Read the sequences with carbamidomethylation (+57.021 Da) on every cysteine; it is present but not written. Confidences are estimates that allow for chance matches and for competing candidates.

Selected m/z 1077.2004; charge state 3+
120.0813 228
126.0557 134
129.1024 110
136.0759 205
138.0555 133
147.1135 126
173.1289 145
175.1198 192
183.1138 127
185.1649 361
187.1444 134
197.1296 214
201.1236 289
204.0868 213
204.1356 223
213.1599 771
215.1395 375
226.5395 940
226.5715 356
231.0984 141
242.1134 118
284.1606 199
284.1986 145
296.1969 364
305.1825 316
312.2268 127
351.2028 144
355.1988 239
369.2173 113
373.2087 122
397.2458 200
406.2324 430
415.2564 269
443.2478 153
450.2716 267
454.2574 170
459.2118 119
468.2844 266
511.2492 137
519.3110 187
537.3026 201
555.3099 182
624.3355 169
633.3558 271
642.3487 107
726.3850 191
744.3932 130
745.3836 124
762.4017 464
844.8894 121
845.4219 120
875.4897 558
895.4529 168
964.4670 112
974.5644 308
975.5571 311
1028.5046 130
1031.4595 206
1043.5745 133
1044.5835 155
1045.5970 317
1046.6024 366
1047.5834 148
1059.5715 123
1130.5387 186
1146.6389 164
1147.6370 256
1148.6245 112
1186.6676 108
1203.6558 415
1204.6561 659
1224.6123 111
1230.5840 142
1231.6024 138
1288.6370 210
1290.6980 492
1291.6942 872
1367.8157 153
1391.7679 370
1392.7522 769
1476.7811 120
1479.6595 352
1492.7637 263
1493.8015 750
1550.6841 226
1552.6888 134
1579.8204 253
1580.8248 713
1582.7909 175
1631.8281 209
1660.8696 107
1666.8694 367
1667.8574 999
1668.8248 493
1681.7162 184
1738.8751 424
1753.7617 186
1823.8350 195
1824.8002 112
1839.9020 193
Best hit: VLVTEIDPINALQAAMAGYEVTTMEDAAHR (90%)
Modifications: none
Chemical formula: C139H225N37O47S2
Precursor mass error: -0.0 ppm
Explained intensity: 14%
Bond coverage: 11 of 29
From protein: Adenosylhomocysteinase (FOMPIDRAFT_1024815, S8F8I7)
Measured neutral mass: 3228.579 Da
Residues whose order the peaks leave open: V1-L2, T4-D7, P8-Q13, G18-E20, T22-D26, A27-H29
Identified fragments:
- 136.0759: immonium Y
- 175.1198: y1
- 185.1649: a2
- 213.1599: b2
- 312.2268: b3
- 454.2574: y4
- 1031.4595: y9
- 1130.5387: y10
- 1147.6370: b11-18
- 1148.6245: b11-17
- 1230.5840: y23^2+
- 1479.6595: y13
- 1550.6841: y14
- 1681.7162: y15
- 1823.8350: y17
Likely co-fragmented peptide: LTVTASSTTSGTAVIENLTTGK (2+), giving y1 147.1135, y2 204.1356, b2 215.1395, y3 305.1825, y4 406.2324, b4 415.2564, y5 519.3110, y6 633.3558, y7 762.4017, y8 875.4897, y10 1045.5970, y11 1146.6389, y12 1203.6558, y13 1290.6980, y16 1579.8204

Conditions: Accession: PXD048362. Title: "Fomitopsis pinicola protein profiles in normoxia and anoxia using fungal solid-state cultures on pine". The sample was obtained from Fomitopsis pinicola. Proteins were cut into peptides with trypsin. The instrument was Orbitrap Exploris 480.